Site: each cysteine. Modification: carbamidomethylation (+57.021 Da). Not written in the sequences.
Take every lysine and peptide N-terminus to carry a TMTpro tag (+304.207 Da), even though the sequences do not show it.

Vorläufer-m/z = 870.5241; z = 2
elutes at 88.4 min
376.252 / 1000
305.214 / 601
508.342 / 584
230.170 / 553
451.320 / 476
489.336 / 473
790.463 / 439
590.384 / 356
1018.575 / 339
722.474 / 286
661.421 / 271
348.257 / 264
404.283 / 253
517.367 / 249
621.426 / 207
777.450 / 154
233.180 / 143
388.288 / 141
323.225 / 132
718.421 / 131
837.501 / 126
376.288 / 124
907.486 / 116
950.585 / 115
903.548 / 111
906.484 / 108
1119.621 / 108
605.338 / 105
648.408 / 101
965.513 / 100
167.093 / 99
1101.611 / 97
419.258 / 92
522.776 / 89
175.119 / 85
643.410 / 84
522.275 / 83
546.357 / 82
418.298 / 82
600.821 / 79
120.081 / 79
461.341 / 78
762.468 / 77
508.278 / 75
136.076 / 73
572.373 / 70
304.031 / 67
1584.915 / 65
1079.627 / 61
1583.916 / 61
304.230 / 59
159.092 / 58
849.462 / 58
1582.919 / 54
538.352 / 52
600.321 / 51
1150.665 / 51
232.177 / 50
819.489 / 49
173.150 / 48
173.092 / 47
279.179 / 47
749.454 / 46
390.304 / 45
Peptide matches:
* ALTAELDTLGK	0.99
Formula: C65[13C]14H136N14[15N]4O24
Matched intensity: 62%
Cleavages seen: 10 of 10
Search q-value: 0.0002
Source protein: 17-beta-hydroxysteroid dehydrogenase 13 (Hsd17b13, Q5M875)
Position in protein: 198-208
Order not shown by the fragments: none
Explained peaks: 173.092 internal TA, 305.214 intact tag, 348.257 a1, 376.252 b1, 419.258 y5^2, 451.320 y1, 461.341 a2, 489.336 b2, 508.342 y2, 572.373 b3-18, 590.384 b3, 621.426 y3, 643.410 b4-18, 661.421 b4, 722.474 y4, 762.468 a5, 790.463 b5, 819.489 y5-18, 837.501 y5, 903.548 b6, 950.585 y6, 1018.575 b7, 1079.627 y7, 1101.611 b8-18, 1119.621 b8, 1150.665 y8

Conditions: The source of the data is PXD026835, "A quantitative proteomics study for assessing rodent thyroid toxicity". The sample comes from Rattus norvegicus. Male Wistar rats were fed the direct thyroid toxicant propylthiouracil or the indirect toxicant phenytoin at two doses for 2 or 4 weeks, or 4 weeks plus 2 weeks recovery, with vehicle-diet controls, to study thyroid toxicity by multi-omics. Liver and thyroid proteomes were measured in TMTpro 16-plex mixes, each combining treatment groups, controls and a pooled reference. The runs here are the two fractions of one liver TMT mix. Tissue lysed in RIPA buffer with inhibitors; SP3 digestion with trypsin; TMTpro 16-plex labelling; two fractions; nano-LC (UltiMate 3000, NanoMate ESI) on Q Exactive HF, top-15 data-dependent acquisition. The sample: strain: Wistar (RjHan:WI), male; material: liver; fraction: 1. Digestion of the proteins employed trypsin. Fragmentation by HCD; spectra measured on Q Exactive HF.